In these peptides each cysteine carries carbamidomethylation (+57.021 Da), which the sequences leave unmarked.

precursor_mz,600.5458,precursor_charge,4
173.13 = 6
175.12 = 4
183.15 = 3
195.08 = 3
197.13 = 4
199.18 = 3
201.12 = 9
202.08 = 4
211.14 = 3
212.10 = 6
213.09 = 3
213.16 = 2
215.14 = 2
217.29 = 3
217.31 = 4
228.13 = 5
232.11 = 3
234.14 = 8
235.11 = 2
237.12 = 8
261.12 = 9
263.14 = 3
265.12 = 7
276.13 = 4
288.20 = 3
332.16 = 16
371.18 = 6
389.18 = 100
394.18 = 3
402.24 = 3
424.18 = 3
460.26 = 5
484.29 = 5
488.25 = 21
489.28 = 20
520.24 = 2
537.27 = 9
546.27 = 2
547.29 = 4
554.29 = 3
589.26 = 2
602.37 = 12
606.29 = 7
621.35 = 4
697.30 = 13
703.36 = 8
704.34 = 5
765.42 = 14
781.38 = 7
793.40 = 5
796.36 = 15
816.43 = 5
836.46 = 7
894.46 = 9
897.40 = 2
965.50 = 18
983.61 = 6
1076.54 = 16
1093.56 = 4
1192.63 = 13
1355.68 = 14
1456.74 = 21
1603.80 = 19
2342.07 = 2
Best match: NPDPLCVFTYVQALCHHLSK
How sure: firm, 99%
Modified residues: only the fixed ones; Precursor error: -0.9 ppm; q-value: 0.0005; Protein: Smoothelin-like 1 (smtnl1, Q5CZV1); Measured neutral mass: 2398.154 Da; Order taken from the database: N1-P2, D3-P4, H17-L18, S19-K20
Ions assigned: 1456.74 -> y12; 1603.80 -> y13; 965.50 -> y8; 1076.54 -> y9-NH3; 796.36 -> b7; 1355.68 -> y11; 697.30 -> b6; 1192.63 -> y10; 894.46 -> y7; 537.27 -> b5; 234.14 -> y2; 781.38 -> y6; 212.10 -> b2; 371.18 -> int(PLC); 793.40 -> y13-H2O++; 484.29 -> y4; 547.29 -> y9++; 621.35 -> y5; 1093.56 -> y9; 195.08 -> b2-NH3; 424.18 -> b4; 520.24 -> b5-NH3

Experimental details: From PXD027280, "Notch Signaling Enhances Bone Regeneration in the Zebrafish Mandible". The sample was prepared from Danio rerio. Homogenized mandible tissue protein (200 µg) digested by FASP with LysC and trypsin, C18 desalted; nanoUPLC 180 min reversed-phase gradient on Q Exactive HF, positive ESI, Top15 data-dependent HCD. The digesting enzyme was trypsin. Instrument for these spectra: Q Exactive HF. Where isotope peaks gave a fragment's charge, it was converted to its singly charged m/z.